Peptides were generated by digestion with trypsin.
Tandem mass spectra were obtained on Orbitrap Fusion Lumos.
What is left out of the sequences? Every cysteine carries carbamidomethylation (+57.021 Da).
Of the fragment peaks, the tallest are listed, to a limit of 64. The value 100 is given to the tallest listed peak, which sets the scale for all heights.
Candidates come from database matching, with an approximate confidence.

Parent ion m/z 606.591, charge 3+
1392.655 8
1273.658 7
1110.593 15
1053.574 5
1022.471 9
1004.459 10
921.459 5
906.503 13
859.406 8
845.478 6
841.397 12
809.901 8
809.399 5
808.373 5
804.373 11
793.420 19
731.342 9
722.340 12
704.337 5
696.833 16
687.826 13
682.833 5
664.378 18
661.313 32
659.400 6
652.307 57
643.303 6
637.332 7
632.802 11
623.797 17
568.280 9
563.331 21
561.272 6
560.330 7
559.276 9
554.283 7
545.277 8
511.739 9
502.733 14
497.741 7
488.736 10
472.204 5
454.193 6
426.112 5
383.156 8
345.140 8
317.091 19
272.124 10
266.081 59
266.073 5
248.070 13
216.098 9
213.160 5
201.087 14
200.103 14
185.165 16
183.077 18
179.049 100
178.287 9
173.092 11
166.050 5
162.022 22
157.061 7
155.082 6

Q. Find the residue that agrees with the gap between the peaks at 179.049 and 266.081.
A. The gap amounts to 87.032; the matching residue is serine (S) at residue mass 87.032.

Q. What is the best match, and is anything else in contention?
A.
- EAAEAIHHYLEGACSC (almost certain)

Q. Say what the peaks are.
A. 173.092 (a2), 179.049 (y1), 183.077 (b2-H2O), 201.087 (b2), 248.070 (y2-H2O), 266.081 (y2), 272.124 (b3), 383.156 (b4-H2O), 426.112 (y3), 454.193 (b5-H2O), 472.204 (b5), 502.733 (b9-H2O²⁺), 511.739 (b9²⁺), 559.276 (b10-H2O²⁺), 568.280 (b10²⁺), 623.797 (b11-H2O²⁺), 632.802 (b11²⁺), 652.307 (b12-H2O²⁺), 661.313 (b12²⁺), 687.826 (b13-H2O²⁺), 696.833 (b13²⁺), 704.337 (b7-H2O), 841.397 (b8-H2O), 859.406 (b8), 1004.459 (b9-H2O), 1022.471 (b9), 1392.655 (b13)

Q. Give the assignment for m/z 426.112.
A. That's y3 at m/z 426.112, in other words the last 3 residues (CSC), charge 1+.

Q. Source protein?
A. NAD-dependent dihydropyrimidine dehydrogenase subunit PreT (preT, Q8X645), residues 397 to 412.